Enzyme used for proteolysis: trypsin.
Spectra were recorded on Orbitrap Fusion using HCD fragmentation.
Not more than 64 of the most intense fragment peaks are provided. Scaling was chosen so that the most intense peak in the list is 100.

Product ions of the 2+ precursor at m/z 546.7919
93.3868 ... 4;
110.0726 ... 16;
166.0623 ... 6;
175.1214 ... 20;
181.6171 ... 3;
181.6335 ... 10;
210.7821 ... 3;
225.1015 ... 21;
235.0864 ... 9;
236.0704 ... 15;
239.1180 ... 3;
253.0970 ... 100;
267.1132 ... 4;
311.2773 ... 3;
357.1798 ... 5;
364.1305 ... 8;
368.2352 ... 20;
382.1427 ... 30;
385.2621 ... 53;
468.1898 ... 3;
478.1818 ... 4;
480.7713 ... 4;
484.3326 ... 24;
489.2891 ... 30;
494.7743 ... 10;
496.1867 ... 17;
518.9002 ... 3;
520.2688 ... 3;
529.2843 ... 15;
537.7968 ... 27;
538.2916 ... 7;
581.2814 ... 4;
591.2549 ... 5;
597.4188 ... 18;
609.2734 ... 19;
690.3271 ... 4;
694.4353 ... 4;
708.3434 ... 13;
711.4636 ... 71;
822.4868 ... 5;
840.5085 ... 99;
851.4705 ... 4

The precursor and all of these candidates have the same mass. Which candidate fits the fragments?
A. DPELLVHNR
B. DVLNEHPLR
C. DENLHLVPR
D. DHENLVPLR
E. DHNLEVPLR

Choose D, DHENLVPLR.

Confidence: 99%
Peak assignments:
110.0726	Imm-H
175.1214	y1
225.1015	a2
235.0864	b2-H2O
239.1180	internal-HE-CO
253.0970	b2
267.1132	internal-HE
364.1305	b3-H2O
368.2352	y3-NH3
382.1427	b3
385.2621	y3
468.1898	a4
480.7713	y8-NH3++
484.3326	y4
489.2891	y8++
496.1867	b4
537.7968	precursor-H2O++
538.2916	precursor-NH3++
581.2814	a5
597.4188	y5
609.2734	b5
690.3271	b6-H2O
694.4353	y6-NH3
708.3434	b6
711.4636	y6
840.5085	y7